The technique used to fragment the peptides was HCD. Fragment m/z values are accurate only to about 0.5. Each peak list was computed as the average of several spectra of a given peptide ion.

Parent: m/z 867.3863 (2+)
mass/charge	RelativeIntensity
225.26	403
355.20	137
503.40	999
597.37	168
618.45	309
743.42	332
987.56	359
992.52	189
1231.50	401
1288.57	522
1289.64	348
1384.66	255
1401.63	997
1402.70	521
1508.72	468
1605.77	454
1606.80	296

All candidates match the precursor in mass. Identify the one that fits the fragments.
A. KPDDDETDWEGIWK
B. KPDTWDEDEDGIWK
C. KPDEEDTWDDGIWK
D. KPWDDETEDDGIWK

It is B, KPDTWDEDEDGIWK.

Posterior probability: 0.99
Ions assigned: 503.40 (y4) | 618.45 (y5) | 743.42 (b6) | 987.56 (b8) | 1231.50 (b10) | 1288.57 (b11) | 1289.64 (b11 isotope) | 1384.66 (b12-NH3) | 1401.63 (b12) | 1402.70 (b12 isotope) | 1508.72 (y12) | 1605.77 (y13) | 1606.80 (y13 isotope)